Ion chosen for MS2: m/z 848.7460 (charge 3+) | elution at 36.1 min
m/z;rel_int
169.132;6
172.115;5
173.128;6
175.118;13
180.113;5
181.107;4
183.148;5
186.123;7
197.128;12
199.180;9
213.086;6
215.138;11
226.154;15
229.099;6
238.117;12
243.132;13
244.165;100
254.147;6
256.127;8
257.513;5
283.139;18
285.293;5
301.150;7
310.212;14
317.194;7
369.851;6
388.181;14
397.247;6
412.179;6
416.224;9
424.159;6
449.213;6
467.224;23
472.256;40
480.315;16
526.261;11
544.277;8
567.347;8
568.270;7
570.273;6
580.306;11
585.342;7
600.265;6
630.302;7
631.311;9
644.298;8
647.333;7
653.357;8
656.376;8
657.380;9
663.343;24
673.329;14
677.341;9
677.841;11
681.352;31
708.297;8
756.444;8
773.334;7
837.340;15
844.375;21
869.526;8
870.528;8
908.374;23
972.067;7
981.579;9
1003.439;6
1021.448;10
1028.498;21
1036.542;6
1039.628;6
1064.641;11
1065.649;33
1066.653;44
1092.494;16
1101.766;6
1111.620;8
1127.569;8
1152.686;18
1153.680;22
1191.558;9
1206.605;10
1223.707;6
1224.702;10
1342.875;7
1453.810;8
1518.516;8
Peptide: LTHDLTPGTVGNFVALAEGNM(+15.99)ENK
Match probability: 0.90
Runners-up: n/a
Chemical formula: C109H174N30O38S
Calculated mass: 2543.2326 Da
Intensity explained: 33%
Bonds covered: 11 of 23
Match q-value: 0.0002
Stretches of unproven order: L1-T2, H3-D4, P7-N12, G19-K24
Peak labels: b2-H2O+ = 197.13; b2+ = 215.14; internal TPG-H2O = 238.12; internal TPG = 256.13; b4-H2O+ = 449.21; b4+ = 467.22; internal PGTVGN = 526.26; b5+ = 580.31; y6-CH4SO+ = 644.30; a6+ = 653.36; b6-H2O+ = 663.34; b13++ = 677.34; b13++ 13C = 677.84; b6+ = 681.35; y6+ = 708.30; y7-CH4SO+ = 773.33; y7+ = 837.34; y8-CH4SO+ = 844.38; y8+ = 908.37; y9-H2O+ = 1003.44; y9+ = 1021.45; y10-CH4SO+ = 1028.50; y10+ = 1092.49; y11-CH4SO+ = 1127.57; y11+ = 1191.56; b12+ = 1206.61

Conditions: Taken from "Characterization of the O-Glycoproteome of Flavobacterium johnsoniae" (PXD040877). Derived from Flavobacterium johnsoniae UW101. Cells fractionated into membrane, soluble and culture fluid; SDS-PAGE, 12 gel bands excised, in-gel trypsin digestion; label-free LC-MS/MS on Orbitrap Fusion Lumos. Enzyme used for proteolysis: trypsin. What were the spectra measured on? Orbitrap Fusion Lumos.